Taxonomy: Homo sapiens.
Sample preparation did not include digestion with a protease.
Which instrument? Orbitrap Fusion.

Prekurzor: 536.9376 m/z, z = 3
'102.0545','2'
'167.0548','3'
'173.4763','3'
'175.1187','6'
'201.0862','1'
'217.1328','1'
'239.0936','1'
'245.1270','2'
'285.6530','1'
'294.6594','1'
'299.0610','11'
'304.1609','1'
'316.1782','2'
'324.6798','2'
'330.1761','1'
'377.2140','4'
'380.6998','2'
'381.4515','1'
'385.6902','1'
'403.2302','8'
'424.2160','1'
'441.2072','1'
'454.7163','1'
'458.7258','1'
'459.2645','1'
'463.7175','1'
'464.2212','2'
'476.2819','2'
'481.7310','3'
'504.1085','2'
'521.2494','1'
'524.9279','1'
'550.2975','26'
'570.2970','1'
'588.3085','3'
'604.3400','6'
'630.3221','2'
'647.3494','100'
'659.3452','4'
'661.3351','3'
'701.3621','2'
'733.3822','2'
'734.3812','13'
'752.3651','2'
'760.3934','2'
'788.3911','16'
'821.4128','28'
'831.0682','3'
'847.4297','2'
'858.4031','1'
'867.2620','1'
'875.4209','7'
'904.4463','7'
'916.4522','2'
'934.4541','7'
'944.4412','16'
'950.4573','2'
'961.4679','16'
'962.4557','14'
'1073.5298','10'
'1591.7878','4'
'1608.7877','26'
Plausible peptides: {"SSRKEAESSPFVER": "99%"}
Chemical formula: C67H109N21O25
Calculated monoisotopic mass: 1607.7903 Da
Precursor mass error: +0.4 ppm
Explained intensity: 75%
Bond coverage: 10 of 13
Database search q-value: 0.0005
From protein: Endoplasmin (HSP90B1, P14625)
Position in protein: 544-557
Stretches of unproven order: S1-K4
Marked peaks:
* 102.0545 = immonium E
* 175.1187 = y1
* 201.0862 = EA internal
* 217.1328 = PF-CO internal
* 245.1270 = PF internal
* 285.6530 = b5-H2O++
* 294.6594 = b5++
* 304.1609 = y2
* 330.1761 = b6++
* 385.6902 = b7-H2O++
* 403.2302 = y3
* 459.2645 = b4
* 481.7310 = b9++
* 521.2494 = b10-H2O++
* 550.2975 = y4
* 570.2970 = b5-H2O
* 588.3085 = b5
* 630.3221 = y5-NH3
* 647.3494 = y5
* 659.3452 = b6
* 734.3812 = y6
* 760.3934 = a7
* 788.3911 = b7
* 821.4128 = y7
* 847.4297 = a8
* 875.4209 = b8
* 934.4541 = a9
* 944.4412 = b9-H2O
* 950.4573 = y8
* 962.4557 = b9
* 1608.7877 = prec